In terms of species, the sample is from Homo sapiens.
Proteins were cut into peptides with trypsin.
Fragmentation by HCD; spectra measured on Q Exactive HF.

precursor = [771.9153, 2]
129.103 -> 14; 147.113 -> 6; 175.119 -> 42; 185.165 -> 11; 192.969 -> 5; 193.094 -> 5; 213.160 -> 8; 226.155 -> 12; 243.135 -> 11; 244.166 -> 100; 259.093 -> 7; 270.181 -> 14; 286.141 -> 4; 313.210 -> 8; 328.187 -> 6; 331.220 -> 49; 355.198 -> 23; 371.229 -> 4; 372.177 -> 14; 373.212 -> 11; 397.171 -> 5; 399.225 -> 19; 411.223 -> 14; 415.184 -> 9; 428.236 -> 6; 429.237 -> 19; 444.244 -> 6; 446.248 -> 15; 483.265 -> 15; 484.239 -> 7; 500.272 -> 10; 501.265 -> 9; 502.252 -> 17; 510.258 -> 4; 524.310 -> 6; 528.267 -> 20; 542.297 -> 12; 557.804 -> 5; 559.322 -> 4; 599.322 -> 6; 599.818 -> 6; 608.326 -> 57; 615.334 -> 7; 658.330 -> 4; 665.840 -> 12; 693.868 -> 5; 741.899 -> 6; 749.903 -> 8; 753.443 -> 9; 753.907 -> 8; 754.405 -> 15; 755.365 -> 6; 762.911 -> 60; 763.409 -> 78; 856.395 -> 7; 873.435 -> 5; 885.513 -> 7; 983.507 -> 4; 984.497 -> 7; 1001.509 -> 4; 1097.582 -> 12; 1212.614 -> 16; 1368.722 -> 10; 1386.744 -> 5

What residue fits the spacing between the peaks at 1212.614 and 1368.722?
Peak-to-peak difference 156.108; matches arginine (R), residue mass 156.101.

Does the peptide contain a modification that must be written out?
Nope.

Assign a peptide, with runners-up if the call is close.
VIDTIKTNPDDRR - 99%

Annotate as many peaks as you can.
- 175.119: y1
- 185.165: a2
- 213.160: b2
- 313.210: y2-H2O
- 328.187: b3
- 331.220: y2
- 411.223: b4-H2O
- 428.236: y3-H2O
- 429.237: b4
- 446.248: y3
- 483.265: b9-NH3++
- 501.265: y8++
- 524.310: b5-H2O
- 557.804: y9++
- 599.322: y10-H2O++
- 599.818: y10-NH3++
- 608.326: y10++
- 658.330: y5
- 665.840: y11++
- 753.443: b7-H2O
- 762.911: parent-H2O++
- 763.409: parent-NH3++
- 856.395: y7-NH3
- 885.513: b8
- 983.507: y8-H2O
- 984.497: y8-NH3
- 1001.509: y8
- 1097.582: b10
- 1212.614: b11
- 1368.722: b12

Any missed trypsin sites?
n = 2; after K6 and R12.